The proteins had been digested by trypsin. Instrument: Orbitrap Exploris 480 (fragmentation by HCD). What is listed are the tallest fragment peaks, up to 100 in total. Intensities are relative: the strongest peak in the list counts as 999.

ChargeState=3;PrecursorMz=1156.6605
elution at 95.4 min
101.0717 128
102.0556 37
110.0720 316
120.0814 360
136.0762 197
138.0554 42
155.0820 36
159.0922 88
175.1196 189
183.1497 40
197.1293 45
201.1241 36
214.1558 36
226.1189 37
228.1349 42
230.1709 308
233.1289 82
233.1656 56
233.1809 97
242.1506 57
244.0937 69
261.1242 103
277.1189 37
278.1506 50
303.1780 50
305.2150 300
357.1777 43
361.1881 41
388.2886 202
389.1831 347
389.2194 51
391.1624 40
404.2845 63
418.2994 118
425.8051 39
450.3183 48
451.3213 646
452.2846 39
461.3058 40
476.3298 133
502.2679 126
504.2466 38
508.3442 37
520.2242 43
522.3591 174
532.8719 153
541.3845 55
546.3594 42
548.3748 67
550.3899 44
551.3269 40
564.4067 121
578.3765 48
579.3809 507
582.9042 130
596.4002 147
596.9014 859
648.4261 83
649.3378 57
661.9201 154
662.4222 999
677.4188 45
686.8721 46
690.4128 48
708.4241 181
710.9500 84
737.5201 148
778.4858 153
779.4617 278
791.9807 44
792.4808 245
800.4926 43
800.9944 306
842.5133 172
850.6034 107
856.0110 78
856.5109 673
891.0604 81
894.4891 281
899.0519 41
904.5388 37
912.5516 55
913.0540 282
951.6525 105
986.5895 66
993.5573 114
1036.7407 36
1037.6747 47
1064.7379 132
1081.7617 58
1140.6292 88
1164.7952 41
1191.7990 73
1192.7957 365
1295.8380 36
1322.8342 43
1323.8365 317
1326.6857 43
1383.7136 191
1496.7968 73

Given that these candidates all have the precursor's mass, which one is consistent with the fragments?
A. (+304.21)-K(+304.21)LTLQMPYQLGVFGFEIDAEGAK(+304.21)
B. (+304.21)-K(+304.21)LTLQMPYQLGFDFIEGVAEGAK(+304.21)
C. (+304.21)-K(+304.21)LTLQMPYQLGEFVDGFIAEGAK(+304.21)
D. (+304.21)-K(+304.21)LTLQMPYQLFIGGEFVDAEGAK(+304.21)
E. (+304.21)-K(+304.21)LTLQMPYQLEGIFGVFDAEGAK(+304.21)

Chosen: D ((+304.21)-K(+304.21)LTLQMPYQLFIGGEFVDAEGAK(+304.21)). Match counts for b and y ions: 21 for A, 20 for B, 20 for C, 27 for D and 22 for E.

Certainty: 0.99
Assigned peaks: b6++ = 662.4222; b5++ = 596.9014; b9++ = 856.5109; y1+ = 451.3213; y3+ = 579.3809; b5+ = 1192.7957; immonium F = 120.0814; internal-PYQ = 389.1831; b6+ = 1323.8365; cleaved tag = 305.2150; b10++ = 913.0540; y6+ = 894.4891; y5+ = 779.4617; b8++ = 792.4808; immonium Y = 136.0762; y11+ = 1383.7136; y4+ = 708.4241; y2+ = 522.3591; b4++ = 532.8719; b1+ = 737.5201; b3++ = 476.3298; b4+ = 1064.7379; immonium Q = 101.0717; internal-PYQL = 502.2679; y7+ = 993.5573; b2+ = 850.6034; b3+ = 951.6525; internal-PY = 261.1242; y8+ = 1140.6292; b7++ = 710.9500; internal-PY-CO = 233.1289; y12+ = 1496.7968; internal-GGE = 244.0937; b11++ = 986.5895; internal-LQ = 242.1506; internal-PYQLF = 649.3378; internal-QLF = 389.2194; y4-H2O+ = 690.4128; internal-IGGE = 357.1777; y10+ = 1326.6857; internal-QMPY = 520.2242; internal-IGG = 228.1349; a5+ = 1164.7952; internal-GGEF = 391.1624; b2++ = 425.8051; immonium E = 102.0556; internal-EF = 277.1189; b10-NH3++ = 904.5388; internal-LQ-CO = 214.1558; a6+ = 1295.8380; a4+ = 1036.7407